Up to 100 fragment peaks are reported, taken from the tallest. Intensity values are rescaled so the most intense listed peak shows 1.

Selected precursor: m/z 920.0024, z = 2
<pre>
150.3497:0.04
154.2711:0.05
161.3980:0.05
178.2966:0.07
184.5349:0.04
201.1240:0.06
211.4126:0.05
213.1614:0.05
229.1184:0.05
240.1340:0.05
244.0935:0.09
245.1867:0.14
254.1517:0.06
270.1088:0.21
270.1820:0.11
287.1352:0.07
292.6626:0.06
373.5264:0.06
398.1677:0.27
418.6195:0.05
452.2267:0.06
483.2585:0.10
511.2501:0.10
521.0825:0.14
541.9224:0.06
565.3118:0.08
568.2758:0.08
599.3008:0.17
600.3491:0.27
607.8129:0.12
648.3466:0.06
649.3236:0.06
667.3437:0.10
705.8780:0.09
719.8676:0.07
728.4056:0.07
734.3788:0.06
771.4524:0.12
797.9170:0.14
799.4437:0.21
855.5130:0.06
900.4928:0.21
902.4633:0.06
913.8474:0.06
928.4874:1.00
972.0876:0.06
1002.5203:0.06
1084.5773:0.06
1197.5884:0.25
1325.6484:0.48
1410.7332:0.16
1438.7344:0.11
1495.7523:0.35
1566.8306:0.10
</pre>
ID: RKTVDQAEPGDQLGVLL
P(correct): 99%
Also possible: nothing close
Mods: none | Monoisotopic mass: 1837.9898 Da | Mass error: +0.3 ppm | Explained intensity: 69% | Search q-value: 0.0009
Fragment assignments:
201.1240,int TV
213.1614,int VL
244.0935,int DQ
245.1867,y2
270.1088,int PGD
270.1820,int LGV
398.1677,int PGDQ
511.2501,int PGDQL
568.2758,int PGDQLG
599.3008,b11++
600.3491,b5
719.8676,b13++
728.4056,b6
771.4524,a7
797.9170,b15++
799.4437,b7
900.4928,a8
928.4874,b8
1197.5884,b11
1325.6484,b12
1410.7332,a13
1438.7344,b13
1495.7523,b14

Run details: The sample originates from Caenorhabditis elegans. The sample: strain: syp-4::ha(ie29); gfp::cosa-1(meIs8); genotype: HA-tagged SYP-4, GFP-tagged COSA-1; material: meiotic nuclei from germline; time: young adult (48 hours after L1); medium: peptone-enriched nematode growth medium with E. coli OP50; treatment: bait: anti-HA antibody (SYP-4::HA); extract: anti-HA immunoprecipitation, in-gel digestion. Digestion: chymotrypsin.